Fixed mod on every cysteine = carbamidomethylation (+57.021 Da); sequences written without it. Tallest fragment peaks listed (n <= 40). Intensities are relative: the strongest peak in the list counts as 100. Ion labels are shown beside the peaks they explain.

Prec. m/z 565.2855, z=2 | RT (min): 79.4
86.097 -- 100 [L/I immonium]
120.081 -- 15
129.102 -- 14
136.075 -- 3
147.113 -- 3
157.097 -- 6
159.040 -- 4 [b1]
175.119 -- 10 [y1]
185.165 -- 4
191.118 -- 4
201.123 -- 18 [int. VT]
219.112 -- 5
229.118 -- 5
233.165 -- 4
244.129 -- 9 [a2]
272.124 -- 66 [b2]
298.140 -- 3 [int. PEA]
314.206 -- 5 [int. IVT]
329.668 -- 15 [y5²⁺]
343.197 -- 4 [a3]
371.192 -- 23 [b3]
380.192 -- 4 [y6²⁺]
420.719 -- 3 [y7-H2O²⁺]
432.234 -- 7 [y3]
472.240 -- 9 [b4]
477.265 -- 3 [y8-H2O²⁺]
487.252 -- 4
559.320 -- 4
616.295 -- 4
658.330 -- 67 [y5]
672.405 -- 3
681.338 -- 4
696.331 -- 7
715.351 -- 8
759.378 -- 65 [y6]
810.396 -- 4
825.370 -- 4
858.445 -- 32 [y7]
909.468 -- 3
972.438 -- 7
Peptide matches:
#1 (carb)-DIVTPEAWR | 99%
PTMs: carbamylation on the N-terminus | Molecular formula: C50H76N14O16 | Monoisotopic mass: 1128.5564 Da | Matched intensity: 79% | Bonds covered: 6 of 8 | Species: Homo sapiens | Residues whose order the peaks leave open: P5-E6, A7-W8

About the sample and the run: The biological material was derived from Homo sapiens. Sample conditions: strain: U2OS; treatment: hydroxyurea; time: 24 h; extract: His10-SUMO-2 conjugate purification (denaturing). The peptides come from proteins digested with trypsin. Peptide fragmentation: HCD.